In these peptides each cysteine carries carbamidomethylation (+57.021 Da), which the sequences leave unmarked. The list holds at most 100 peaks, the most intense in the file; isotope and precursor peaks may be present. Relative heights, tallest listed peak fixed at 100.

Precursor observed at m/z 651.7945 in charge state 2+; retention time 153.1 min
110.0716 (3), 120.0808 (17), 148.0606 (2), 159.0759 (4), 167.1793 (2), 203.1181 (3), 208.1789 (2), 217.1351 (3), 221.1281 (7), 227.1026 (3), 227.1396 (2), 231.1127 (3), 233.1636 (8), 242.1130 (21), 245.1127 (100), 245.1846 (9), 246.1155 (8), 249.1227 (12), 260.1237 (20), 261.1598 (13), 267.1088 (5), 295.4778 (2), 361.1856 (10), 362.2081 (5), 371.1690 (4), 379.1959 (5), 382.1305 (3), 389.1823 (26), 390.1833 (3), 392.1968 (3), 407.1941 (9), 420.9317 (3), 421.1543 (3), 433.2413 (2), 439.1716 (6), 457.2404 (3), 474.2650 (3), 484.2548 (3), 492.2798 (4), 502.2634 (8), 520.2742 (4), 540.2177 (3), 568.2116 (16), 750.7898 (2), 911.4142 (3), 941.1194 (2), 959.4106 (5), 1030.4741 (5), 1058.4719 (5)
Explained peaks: 110.0716 is immonium H, 120.0808 is immonium F, 148.0606 is y1+, 227.1026 is y2-H2O+, 245.1127 is y2+, 246.1155 is y2+ iso1, 267.1088 is internal-HE, 392.1968 is internal-PFF, 439.1716 is b3+, 540.2177 is a4+, 568.2116 is b4+, 959.4106 is b7+, 1030.4741 is a8+, 1058.4719 is b8+
Ranked matches:
1) WDHEPFFVPE | 99%
Calculated monoisotopic mass: 1301.5717 Da | Precursor mass error: +2.1 ppm | Matched intensity: 46% | Bond coverage: 5 of 9 | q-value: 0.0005 | Source protein: transketolase (LOC112282252, A0A2K1KHY8) | Location: 366-375 | Protein's organism: Physcomitrium patens | Peptide ends: one end was not made by the enzyme | Stretches of unproven order: W1-H3, P5-F7

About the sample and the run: Species sampled: Physcomitrium patens. The study asks how loss of the plastid/mitochondrial glutathione reductase GR1 affects the moss proteome and redox balance. Wild-type background (redox sensor line) and gr1 knockout protonema were metabolically labelled with 15N and mixed, under low light or after 1 h of high light, with one label swap per light condition. The sample: material: protonema; treatment: low light; mixed genotypes: wild type background (plastid roGFP2 sensor line) and gr1 knockout. Protease used: trypsin. Tandem mass spectra were obtained on Q Exactive by means of HCD fragmentation.